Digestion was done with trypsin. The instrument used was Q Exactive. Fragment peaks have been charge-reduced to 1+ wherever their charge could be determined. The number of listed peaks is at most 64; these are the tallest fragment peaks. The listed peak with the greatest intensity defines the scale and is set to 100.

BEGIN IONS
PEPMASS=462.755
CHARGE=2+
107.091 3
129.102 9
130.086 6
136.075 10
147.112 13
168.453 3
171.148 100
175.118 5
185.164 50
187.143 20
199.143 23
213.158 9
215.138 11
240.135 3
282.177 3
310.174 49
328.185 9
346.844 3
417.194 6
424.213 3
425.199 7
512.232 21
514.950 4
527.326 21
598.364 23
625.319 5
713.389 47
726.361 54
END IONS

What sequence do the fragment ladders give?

Precursor at m/z 462.755 and 2+, hence neutral mass 923.495 Da.

For the y series, read from the C-terminus and start from water plus a proton (19.018):
y1 147.112: +128.094 = K
y2 310.174: +163.062 = Y
y3 425.199: +115.025 = D
y4 512.232: +87.033 = S
y5 625.319: +113.087 = L/I
y6 726.361: +101.042 = T
MH+ exceeds the last y ion by 198.14, corresponding to a gap consistent with V + V

That gives [gap 198.14]TLSDYK; these steps do not settle the rest. Each L may be isoleucine.

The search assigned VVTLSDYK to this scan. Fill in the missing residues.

VV accounts for the 198.14 gap (calc. 198.137).
Total: 923.496 Da calculated, 923.495 Da from the precursor.

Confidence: 99%
Peak identities: 171.148 a2 | 726.361 y6 | 310.174 y2 | 199.143 b2 | 512.232 y4 | 187.143 int(TL-CO) | 147.112 y1 | 215.138 int(TL) | 136.075 Imm-Y | 129.102 y1-H2O | 425.199 y3 | 417.194 int(TLSD) | 130.086 y1-NH3 | 625.319 y5 | 282.177 b3-H2O